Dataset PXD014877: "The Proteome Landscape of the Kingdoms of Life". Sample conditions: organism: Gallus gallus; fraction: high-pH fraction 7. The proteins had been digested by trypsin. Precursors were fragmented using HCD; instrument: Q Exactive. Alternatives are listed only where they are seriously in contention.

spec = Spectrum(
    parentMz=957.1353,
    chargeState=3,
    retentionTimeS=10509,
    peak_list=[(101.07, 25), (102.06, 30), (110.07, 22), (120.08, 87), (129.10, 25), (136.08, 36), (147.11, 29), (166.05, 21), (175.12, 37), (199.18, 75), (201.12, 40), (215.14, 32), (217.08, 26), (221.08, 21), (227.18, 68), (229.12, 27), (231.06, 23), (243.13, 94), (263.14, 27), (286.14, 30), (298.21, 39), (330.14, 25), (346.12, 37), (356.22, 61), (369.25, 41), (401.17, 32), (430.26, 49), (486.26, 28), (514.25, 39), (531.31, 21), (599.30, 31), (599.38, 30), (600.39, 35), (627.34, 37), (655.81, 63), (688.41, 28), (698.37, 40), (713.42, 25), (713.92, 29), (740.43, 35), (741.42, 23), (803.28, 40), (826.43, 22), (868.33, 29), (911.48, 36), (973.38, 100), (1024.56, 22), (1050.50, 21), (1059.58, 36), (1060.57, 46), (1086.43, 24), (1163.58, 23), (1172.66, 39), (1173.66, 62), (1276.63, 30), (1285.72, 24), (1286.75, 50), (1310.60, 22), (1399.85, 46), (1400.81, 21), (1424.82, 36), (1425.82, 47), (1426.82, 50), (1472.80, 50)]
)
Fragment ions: y2 +DS (221.08), y7 (803.28), y9 +GL (973.38), b2 +LI (227.18), b3 +A (298.21), b4 +A (369.25), b7 +LEE (740.43), b9 +NG (911.48), b10 +L (1024.56), y12-H2O (1310.60), a2 (199.18), int(SEE) (346.12), int(ELL) (356.22), immonium E (102.06), immonium H (110.07)
Ranking:
1. LIAALEENGLTSLSEELLGLHSNEDDS 90%
Molecular formula: C121H197N31O49
Theoretical neutral mass: 2868.3876 Da
Precursor mass error: -1.2 ppm
Intensity explained: 27%
Bond coverage: 9 of 26
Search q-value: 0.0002
Order not fixed by the main ion series: L5-E7, N8-G9, T11-L18, G19-L20, H21-D25, D26-S27